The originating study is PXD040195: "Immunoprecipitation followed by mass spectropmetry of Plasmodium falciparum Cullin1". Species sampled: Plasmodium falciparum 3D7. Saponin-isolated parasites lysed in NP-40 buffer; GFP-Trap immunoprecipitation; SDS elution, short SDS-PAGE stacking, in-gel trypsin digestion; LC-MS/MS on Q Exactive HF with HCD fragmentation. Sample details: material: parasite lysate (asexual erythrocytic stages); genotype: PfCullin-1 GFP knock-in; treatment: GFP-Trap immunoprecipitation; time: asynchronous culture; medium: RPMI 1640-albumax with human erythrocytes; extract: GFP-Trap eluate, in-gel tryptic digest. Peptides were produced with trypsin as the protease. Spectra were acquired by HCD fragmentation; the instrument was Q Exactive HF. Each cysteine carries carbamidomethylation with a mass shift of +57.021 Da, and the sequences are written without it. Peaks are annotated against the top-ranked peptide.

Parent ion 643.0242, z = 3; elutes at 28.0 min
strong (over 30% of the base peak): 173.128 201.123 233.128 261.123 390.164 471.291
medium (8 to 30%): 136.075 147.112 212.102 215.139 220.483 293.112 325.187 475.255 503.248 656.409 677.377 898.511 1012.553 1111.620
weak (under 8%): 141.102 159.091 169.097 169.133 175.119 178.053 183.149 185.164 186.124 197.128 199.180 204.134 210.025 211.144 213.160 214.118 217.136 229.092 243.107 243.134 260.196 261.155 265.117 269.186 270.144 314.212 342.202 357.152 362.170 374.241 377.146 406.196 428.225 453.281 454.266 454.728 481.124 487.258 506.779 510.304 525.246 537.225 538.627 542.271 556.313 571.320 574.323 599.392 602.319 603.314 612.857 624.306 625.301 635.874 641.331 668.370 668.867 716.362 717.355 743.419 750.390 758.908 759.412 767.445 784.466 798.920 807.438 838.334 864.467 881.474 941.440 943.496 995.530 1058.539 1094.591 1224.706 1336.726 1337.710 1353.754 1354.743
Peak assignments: 147.112: y1+ | 260.196: y2+ | 374.241: y3+ | 471.291: y4+ | 599.392: y5+ | 656.409: y6+ | 784.466: y7+ | 898.511: y8+ | 1012.553: y9+ | 506.779: y9++ | 1111.620: y10+ | 556.313: y10++ | 1224.706: y11+ | 612.857: y11++ | 1353.754: y12+ | 677.377: y12++ | 758.908: y13++ | 807.438: y14++ | 538.627: y14+++ | 201.123: b2+ | 574.323: b5+ | 453.281: y4-H2O+ | 454.266: y4-NH3+ | 767.445: y7-NH3+ | 881.474: y8-NH3+ | 995.530: y9-NH3+ | 1094.591: y10-NH3+ | 1336.726: y12-NH3+ | 668.370: y12-H2O++ | 668.867: y12-NH3++ | 750.390: y13-NH3++ | 798.920: y14-NH3++ | 173.128: a2+ | 183.149: internal LP-CO | 185.164: internal IV-CO | 186.124: internal GK | 211.144: internal LP | 212.102: internal PN | 213.160: internal IV | 214.118: internal VN | 215.139: internal EI-CO | 229.092: internal NN | 233.128: internal PY-CO | 243.107: internal NQ | 243.134: internal EI | 261.123: internal PY | 265.117: internal YE-CO | 293.112: internal YE | 325.187: internal PNI | 342.202: internal EIV | 357.152: internal NNQ | 390.164: internal PYE | 406.196: internal YEI | 428.225: internal NQGK | 503.248: internal LPYE | 602.319: internal PYEIV | 716.362: internal PYEIVN | 136.075: immonium Y | 759.412: y13++ M+1
Putative peptide: SLLPYEIVNNQGKPNIK (99%)
Modified residues: none; Chemical formula: C87H143N23O26; Matched intensity: 84%; Bonds covered: 15 of 16; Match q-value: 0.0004; Source protein: Endoplasmic reticulum chaperone BIP (PF3D7_0917900, Q8I2X4); Residues: 112-128; Organism: Plasmodium falciparum; Precursor neutral mass: 1926.051 Da